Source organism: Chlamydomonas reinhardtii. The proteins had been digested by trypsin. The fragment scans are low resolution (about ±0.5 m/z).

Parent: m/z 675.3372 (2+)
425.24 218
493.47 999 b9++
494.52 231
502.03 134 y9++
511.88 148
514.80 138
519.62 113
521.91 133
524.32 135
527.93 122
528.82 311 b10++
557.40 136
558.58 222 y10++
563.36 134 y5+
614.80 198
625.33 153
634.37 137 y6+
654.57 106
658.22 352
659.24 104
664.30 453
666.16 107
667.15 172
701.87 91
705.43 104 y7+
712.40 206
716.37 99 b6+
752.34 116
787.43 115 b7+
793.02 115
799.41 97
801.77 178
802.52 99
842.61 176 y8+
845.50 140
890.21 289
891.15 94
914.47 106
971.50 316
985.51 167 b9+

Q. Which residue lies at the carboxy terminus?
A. Lysine, i.e. K.

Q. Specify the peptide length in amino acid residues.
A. Length: 12 residues.

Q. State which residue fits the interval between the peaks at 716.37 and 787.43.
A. Spacing 71.06 -> alanine (A), residue mass 71.04.

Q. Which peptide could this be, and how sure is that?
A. SFIC[Carbamidomethyl]HAAPTAFK
ID confidence: very high
Not ruled out: none found

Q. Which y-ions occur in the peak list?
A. y5, y6, y7, y8, y9 and y10.

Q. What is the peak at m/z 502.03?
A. m/z 502.03: y9++, the last 9 residues (CHAAPTAFK), charge 2+.